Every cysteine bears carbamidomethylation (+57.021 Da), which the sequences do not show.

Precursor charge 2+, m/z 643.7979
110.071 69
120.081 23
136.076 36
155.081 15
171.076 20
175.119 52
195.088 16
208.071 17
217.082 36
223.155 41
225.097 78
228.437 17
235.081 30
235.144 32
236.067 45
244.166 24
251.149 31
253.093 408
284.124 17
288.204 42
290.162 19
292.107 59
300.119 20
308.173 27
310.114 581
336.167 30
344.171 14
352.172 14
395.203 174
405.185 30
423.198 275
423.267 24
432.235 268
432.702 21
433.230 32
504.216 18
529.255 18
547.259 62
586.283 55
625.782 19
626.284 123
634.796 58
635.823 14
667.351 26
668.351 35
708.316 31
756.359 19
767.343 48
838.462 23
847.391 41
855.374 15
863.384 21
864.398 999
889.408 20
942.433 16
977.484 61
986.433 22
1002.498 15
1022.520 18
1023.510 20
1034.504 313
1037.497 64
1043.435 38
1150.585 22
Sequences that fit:
1. DHGLPGYN[+0.9840]AWR (99%)
Elemental formula: C58H79N17O17
Monoisotopic mass: 1285.5840 Da
Precursor mass error: -2.1 ppm
Explained intensity: 77%
Cleavages seen: 8 of 10
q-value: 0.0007
Measured neutral mass: 1285.581 Da
Annotation:
m/z 175.119: y1
m/z 432.235: y3
m/z 547.259: y4
m/z 767.343: y6
m/z 864.398: y7
m/z 432.702: y7 2+
m/z 977.484: y8
m/z 1034.504: y9
m/z 586.283: y10 2+
m/z 253.093: b2
m/z 310.114: b3
m/z 423.198: b4
m/z 344.171: y2-NH3
m/z 529.255: y4-H2O
m/z 235.081: b2-H2O
m/z 292.107: b3-H2O
m/z 405.185: b4-H2O
m/z 225.097: a2
m/z 395.203: a4
m/z 634.796: precursor-H2O 2+
m/z 155.081: internal PG
m/z 195.088: internal HG
m/z 308.173: internal HGL
m/z 110.071: imm(H)
m/z 136.076: imm(Y)

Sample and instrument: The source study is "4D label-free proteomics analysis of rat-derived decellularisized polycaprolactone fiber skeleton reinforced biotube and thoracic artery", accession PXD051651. The sample material stems from Rattus norvegicus. Conditions of this sample: material: decellularized polycaprolactone fiber reinforced biotube. Peptides were generated by digestion with trypsin. Spectra from Orbitrap Fusion, fragmentation method HCD.